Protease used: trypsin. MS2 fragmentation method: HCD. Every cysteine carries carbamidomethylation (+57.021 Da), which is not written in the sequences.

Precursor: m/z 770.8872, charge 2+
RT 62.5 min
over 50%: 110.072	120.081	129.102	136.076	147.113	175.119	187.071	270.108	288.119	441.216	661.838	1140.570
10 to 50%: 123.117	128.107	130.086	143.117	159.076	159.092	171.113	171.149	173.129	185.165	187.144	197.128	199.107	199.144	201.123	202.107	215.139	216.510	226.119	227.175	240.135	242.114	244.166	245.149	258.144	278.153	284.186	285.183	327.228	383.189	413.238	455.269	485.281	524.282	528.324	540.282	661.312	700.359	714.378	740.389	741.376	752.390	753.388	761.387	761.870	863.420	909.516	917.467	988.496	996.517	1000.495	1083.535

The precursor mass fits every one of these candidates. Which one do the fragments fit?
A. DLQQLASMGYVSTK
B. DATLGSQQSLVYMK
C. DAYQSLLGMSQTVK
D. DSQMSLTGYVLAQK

B, namely DATLGSQQSLVYMK.

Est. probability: 99%
Identified fragments:
129.102: y1-H2O
130.086: y1-NH3
136.076: immonium Y
147.113: y1
159.076: a2
187.071: b2
240.135: int(LGS-H2O)
258.144: int(LGS)
270.108: b3-H2O
278.153: y2
288.119: b3
383.189: b4-H2O
441.216: y3
540.282: y4
996.517: y8
1140.570: y10